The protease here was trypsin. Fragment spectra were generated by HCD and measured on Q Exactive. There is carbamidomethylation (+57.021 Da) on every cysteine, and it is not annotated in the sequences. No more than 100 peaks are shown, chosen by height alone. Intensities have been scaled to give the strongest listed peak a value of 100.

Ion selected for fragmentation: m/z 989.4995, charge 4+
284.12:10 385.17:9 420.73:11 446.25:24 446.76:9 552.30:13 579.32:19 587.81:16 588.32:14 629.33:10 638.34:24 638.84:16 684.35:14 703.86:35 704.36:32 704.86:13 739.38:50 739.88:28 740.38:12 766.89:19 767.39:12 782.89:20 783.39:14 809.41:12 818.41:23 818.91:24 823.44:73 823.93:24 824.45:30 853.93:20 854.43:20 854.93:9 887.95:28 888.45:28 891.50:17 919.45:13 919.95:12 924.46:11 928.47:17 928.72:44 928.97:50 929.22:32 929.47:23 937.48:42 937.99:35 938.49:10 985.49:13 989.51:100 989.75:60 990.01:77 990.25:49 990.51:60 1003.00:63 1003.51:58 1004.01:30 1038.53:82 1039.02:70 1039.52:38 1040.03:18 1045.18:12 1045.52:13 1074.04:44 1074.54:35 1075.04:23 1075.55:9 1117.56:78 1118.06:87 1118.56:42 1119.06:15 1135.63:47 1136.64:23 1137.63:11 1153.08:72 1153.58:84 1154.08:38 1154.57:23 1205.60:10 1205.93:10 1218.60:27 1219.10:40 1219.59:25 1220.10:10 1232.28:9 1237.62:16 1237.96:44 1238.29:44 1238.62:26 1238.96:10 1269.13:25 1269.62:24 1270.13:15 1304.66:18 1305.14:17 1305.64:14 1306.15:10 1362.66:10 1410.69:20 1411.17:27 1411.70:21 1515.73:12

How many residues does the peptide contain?
It has 35 residues.

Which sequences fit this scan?
#1 MLPPIRDPSKPDATMASAAMVELPAFFTERPPWER - 99%

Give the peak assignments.
1118.06: y19^2 M+1 | 1153.58: y20^2 M+1 | 1038.53: y17^2 | 1117.56: y19^2 | 823.44: b7 | 1153.08: y20^2 | 1039.02: y17^2 M+1 | 1003.00: y16^2 | 1003.51: y16^2 M+1 | 928.97: y15-NH3^2 | 1135.63: b10 | 1237.96: y33^3 M+1 | 1238.29: y33^3 M+2 | 1074.04: y18^2 | 1118.56: y19^2 M+2 | 937.48: y15^2 | 1219.10: y21^2 M+1 | 1039.52: y17^2 M+2 | 1154.08: y20^2 M+2 | 1074.54: y18^2 M+1 | 937.99: y15^2 M+1 | 1004.01: y16^2 M+2 | 824.45: b7 M+1 | 887.95: y14^2 | 888.45: y14^2 M+1 | 1218.60: y21^2 | 1238.62: y33^3 M+3 | 1269.13: y22^2 | 1219.59: y21^2 M+2 | 1269.62: y22^2 M+1 | 1075.04: y18^2 M+2 | 929.47: y15-NH3^2 M+1 | 1136.64: b10 M+1 | 1410.69: y25^2 | 579.32: int. PPIRD | 766.89: y12^2 | 1040.03: y17^2 M+3 | 1304.66: y23^2 | 928.47: y15-H2O^2 | 1237.62: y33^3 | 1270.13: y22^2 M+2 | 1119.06: y19^2 M+3 | 684.35: y5 | 1515.73: y12-NH3 | 767.39: y12^2 M+1 | 420.73: y6^2 | 938.49: y15^2 M+2 | 1220.10: y21^2 M+3 | 284.12: int. PDA | 1075.55: y18^2 M+3 | 385.17: int. PDAT

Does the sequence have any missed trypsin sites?
Number missed: 1, directly after R6.

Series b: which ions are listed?
b7 and b10.

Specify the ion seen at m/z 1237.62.
Identity of m/z 1237.62: y33^3 - the last 33 residues (PPIRDPSKPDATMASAAMVELPAFFTERPPWER), charge 3+.

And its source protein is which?
Pentacotripeptide-repeat region of PRORP domain-containing protein (LtaPh_2904451, A0A640KL19, Leishmania tarentolae), residues 412 to 446.